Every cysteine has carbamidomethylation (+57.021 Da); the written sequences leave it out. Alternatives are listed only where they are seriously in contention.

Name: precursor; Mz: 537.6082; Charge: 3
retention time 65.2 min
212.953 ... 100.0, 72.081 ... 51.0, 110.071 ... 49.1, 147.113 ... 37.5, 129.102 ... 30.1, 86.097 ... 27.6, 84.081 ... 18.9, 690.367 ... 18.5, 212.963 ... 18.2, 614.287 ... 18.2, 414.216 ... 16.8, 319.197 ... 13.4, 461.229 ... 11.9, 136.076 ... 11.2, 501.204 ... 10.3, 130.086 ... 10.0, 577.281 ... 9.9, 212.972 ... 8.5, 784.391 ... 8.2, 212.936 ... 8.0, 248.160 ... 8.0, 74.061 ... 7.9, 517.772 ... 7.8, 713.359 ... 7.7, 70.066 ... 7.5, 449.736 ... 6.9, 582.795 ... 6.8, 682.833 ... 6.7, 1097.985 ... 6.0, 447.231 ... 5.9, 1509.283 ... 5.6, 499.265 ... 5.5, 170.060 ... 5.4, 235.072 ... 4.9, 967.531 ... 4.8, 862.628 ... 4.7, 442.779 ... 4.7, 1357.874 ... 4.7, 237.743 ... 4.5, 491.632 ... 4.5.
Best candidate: DRNDLVAHLEEATK [confident]
Theoretical neutral mass: 1609.8060 Da
Error: -2.0 ppm
Explained intensity: 64%
Bonds covered: 10 of 13
Protein: Cytochrome c (CNAG_00716, J9VHI6)
Species: Cryptococcus neoformans
Precursor neutral mass: 1609.803 Da
Peak labels: 72.081: imm. V, 110.071: imm. H, 147.113: y1, 129.102: y1-H2O, 86.097: imm. L/I, 84.081: imm. K-NH3, 690.367: y6, 614.287: b5, 414.216: y7 2+, 319.197: y3, 461.229: b8 2+, 501.204: b4, 130.086: y1-NH3, 577.281: y5, 784.391: b7, 248.160: y2, 74.061: y1 2+, 517.772: b9 2+, 713.359: b6, 449.736: y8 2+, 447.231: y12 3+, 499.265: y9 2+

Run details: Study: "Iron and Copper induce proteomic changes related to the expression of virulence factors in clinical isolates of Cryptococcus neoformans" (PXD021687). Sample source (organism): Cryptococcus neoformans VNI. Digestion: trypsin. Acquisition was done on Q Exactive HF.